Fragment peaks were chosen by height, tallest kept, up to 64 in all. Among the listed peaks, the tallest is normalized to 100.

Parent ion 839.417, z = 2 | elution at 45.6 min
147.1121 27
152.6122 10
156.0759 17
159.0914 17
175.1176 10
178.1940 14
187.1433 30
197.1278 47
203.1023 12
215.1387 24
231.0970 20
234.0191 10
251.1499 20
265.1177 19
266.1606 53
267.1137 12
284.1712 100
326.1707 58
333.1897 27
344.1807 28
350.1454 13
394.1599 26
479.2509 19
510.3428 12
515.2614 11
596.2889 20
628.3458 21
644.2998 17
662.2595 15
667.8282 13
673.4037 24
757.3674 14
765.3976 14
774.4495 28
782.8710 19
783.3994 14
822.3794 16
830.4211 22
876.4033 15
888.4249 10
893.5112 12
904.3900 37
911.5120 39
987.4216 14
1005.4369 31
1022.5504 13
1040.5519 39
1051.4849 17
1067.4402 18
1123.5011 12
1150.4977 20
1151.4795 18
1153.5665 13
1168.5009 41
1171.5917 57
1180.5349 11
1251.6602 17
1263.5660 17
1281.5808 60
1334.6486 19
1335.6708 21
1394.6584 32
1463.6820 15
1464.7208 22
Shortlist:
* LTEYMEHTYLIHK (confidence 0.99)
Modifications: none
Monoisotopic mass: 1676.8232 Da
Matched intensity: 71%
Backbone bonds with an ion: 12 of 12
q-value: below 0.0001
From protein: Oxysterol-binding protein-related protein 1 (OSBPL1A, Q9BXW6)
Taxon: Homo sapiens
Measured neutral mass: 1676.819 Da
Stretches of unproven order: none
Labelled peaks: y1 147.11; y2 284.17; y4 510.34; y5 673.40; y6 774.45; y7 911.51; y8 1040.55; y9 1171.59; y10 1334.65; y10^2 667.83; y11 1463.68; y12^2 782.87; b2 215.14; b3 344.18; b7 904.39; b8 1005.44; b9 1168.50; b10 1281.58; b11 1394.66; y2-18 266.16; y7-18 893.51; y8-18 1022.55; y9-18 1153.57; b2-18 197.13; b3-18 326.17; b8-18 987.42; b9-18 1150.50; b10-18 1263.57; b12-18^2 757.37; a2 187.14; precursor-18^2 830.42; int. TE-28 203.10; int. TE 231.10; int. IH 251.15; int. TY 265.12; int. TEY 394.16; int. HTYL 515.26

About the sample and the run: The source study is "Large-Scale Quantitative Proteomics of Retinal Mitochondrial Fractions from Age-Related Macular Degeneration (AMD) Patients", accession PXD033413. Sample: Homo sapiens. Sample details: material: retinal pigment epithelium, organelle-enriched fraction; clinical group: early AMD (Minnesota Grading System stage 2). The proteins had been digested by trypsin. The instrument was Orbitrap Fusion Lumos.